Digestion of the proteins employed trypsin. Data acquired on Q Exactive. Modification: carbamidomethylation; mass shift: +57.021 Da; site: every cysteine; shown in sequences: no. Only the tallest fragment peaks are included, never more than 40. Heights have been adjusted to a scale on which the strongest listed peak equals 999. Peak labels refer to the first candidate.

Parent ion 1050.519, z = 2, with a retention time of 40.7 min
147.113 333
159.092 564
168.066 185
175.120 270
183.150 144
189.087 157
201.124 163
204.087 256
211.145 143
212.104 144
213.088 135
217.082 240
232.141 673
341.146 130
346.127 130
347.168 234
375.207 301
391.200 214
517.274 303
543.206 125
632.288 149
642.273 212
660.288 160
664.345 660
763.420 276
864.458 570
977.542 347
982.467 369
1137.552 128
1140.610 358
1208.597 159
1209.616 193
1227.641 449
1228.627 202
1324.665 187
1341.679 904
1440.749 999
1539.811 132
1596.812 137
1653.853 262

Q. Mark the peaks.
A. 175.120 = y1 +R, 232.141 = y2 +G, 347.168 = y3 +D, 517.274 = y5 +GI, 664.345 = y6 +F, 763.420 = y7 +V, 864.458 = y8 +T, 977.542 = y9 +L, 1140.610 = y10 +Y, 1227.641 = y11 +S, 1341.679 = y12 +N, 1440.749 = y13 +V, 1539.811 = y14 +V, 1653.853 = y16 +GG, 217.082 = b2 +SE, 346.127 = b3 +E, 660.288 = b7, 1209.616 = y11-18, 1324.665 = y12-17, 543.206 = b6-18, 642.273 = b7-18, 189.087 = a2, 632.288 = a7, 201.124 = TV internal

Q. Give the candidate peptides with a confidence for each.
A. SEETGGVVNSYLTVFGIDGR, 99%

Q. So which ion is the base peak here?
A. At m/z 1440.749: y13, corresponding to the last 13 residues (VNSYLTVFGIDGR), charge 1+.